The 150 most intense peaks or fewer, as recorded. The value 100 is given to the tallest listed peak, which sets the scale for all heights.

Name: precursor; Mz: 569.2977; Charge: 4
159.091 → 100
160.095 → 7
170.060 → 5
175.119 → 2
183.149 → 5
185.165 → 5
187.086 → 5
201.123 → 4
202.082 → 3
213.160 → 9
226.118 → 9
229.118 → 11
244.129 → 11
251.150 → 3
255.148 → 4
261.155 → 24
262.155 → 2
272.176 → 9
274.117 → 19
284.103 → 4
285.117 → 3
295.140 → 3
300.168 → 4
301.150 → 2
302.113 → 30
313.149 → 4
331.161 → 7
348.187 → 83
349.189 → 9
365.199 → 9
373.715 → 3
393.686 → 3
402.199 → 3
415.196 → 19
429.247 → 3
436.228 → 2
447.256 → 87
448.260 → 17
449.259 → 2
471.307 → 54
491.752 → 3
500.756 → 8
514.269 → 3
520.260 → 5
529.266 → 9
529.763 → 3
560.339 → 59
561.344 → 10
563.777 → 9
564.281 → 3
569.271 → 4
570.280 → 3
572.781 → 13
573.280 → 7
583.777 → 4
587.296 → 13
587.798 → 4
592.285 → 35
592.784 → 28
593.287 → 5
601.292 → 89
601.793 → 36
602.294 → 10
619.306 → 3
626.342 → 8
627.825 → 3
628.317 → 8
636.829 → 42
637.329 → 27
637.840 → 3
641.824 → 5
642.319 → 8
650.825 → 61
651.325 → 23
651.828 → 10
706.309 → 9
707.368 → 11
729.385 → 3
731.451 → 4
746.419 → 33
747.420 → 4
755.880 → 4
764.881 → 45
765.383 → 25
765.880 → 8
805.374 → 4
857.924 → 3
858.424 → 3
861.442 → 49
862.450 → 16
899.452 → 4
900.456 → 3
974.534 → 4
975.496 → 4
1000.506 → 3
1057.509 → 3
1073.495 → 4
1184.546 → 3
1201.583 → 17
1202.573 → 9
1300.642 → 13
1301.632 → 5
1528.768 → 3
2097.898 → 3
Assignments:
imm(W)	159.091
imm(W) M+1	160.095
int. VI-CO	185.165
int. ID-CO	201.123
int. SN	202.082
int. VI	213.160
int. ID	229.118
y2-NH3	244.129
y2	261.155
int. WL-CO	272.176
int. DW-CO	274.117
int. WL	300.168
int. VSN	301.150
int. DW	302.113
y3-NH3	331.161
y3	348.187
y3 M+1	349.189
y6-NH3++	365.199
y6++	373.715
b6++	393.686
int. IDW	415.196
y4-H2O	429.247
y4	447.256
y4 M+1	448.260
y4 M+2	449.259
b8-H2O++	491.752
b8++	500.756
int. VIDW	514.269
b9-H2O++	520.260
b9++	529.266
y5	560.339
y5 M+1	561.344
b10-H2O++	563.777
b10-H2O++ M+1	564.281
b10++	572.781
b10++ M+1	573.280
b11-H2O++	592.285
b11-H2O++ M+1	592.784
b11-H2O++ M+2	593.287
b11++	601.292
b11++ M+1	601.793
b11++ M+2	602.294
b5	626.342
y12++	637.840
b12-H2O++	641.824
b12-NH3++	642.319
b12++	650.825
b12++ M+1	651.325
b12++ M+2	651.828
b13++	707.368
y6-NH3	729.385
y6	746.419
y6 M+1	747.420
b14-H2O++	755.880
b14++	764.881
b14++ M+1	765.383
b14++ M+2	765.880
b15++	857.924
b15++ M+1	858.424
y7	861.442
y7 M+1	862.450
b7	899.452
b7 M+1	900.456
y8	974.534
b8	1000.506
b9	1057.509
b11-NH3	1184.546
b11	1201.583
b12	1300.642
b14	1528.768
Interpretation: KVFNHC(cam)LTGSGVIDWLVSNK, probability 99%
Mods: carbamidomethylation on C6
Precursor error: -0.4 ppm
Intensity explained: 82%
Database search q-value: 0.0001
Protein: Pleckstrin (Plek, Q9JHK5)
Residues: 150-169
Species: Mus musculus

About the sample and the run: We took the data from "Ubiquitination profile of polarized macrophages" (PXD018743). Source organism: Mus musculus. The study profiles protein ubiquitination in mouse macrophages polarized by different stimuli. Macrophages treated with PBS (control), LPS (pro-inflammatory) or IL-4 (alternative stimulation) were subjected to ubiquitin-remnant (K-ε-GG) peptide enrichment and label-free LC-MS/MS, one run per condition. Conditions of this sample: material: macrophages; treatment: interleukin-4; extract: K-ε-GG ubiquitin remnant peptide enrichment. Cleaved with trypsin. MS2 spectra: HCD, acquired on Q Exactive.